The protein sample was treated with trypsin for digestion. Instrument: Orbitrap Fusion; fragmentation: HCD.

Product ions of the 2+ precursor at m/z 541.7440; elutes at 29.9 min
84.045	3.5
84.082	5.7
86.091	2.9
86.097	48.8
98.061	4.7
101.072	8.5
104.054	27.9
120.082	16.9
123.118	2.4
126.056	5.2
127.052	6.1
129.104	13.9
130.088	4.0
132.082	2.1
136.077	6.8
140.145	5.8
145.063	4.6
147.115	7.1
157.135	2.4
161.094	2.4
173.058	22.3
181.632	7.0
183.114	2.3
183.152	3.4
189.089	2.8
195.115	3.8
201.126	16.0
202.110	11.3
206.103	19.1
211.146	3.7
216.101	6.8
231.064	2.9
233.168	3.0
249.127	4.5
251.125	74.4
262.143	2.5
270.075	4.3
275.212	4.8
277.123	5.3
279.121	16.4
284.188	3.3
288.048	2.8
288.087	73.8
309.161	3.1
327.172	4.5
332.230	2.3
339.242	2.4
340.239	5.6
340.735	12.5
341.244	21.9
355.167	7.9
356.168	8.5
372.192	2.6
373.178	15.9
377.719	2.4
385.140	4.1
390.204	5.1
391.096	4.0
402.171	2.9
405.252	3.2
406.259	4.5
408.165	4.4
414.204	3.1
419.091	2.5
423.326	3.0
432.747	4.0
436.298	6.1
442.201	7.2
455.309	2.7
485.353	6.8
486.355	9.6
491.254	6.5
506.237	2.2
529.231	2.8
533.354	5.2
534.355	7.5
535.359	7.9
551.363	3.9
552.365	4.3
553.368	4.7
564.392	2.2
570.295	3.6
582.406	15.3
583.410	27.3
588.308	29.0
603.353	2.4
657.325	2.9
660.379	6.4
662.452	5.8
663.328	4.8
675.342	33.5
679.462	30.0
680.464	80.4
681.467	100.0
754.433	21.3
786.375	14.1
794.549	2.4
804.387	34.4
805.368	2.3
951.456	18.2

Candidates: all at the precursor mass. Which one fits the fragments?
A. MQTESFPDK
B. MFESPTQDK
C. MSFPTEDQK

Answer: B

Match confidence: confident, 99%
Labelled peaks: 84.045 Imm-E-H2O; 84.082 Imm-K-NH3; 101.072 Imm-Q; 104.054 Imm-M; 120.082 Imm-F; 129.104 y(1)-H2O; 130.088 y(1)-NH3; 147.115 y(1); 251.125 a(2); 262.143 y(2); 279.121 b(2); 309.161 int. PTQ-H2O; 327.172 int. PTQ; 372.192 y(3)-H2O; 373.178 y(3)-NH3; 390.204 y(3); 408.165 b(3); 414.204 int. SPTQ; 442.201 int. PTQD; 491.254 y(4); 570.295 y(5)-H2O; 588.308 y(5); 657.325 y(6)-H2O; 675.342 y(6); 786.375 y(7)-H2O; 804.387 y(7); 951.456 y(8)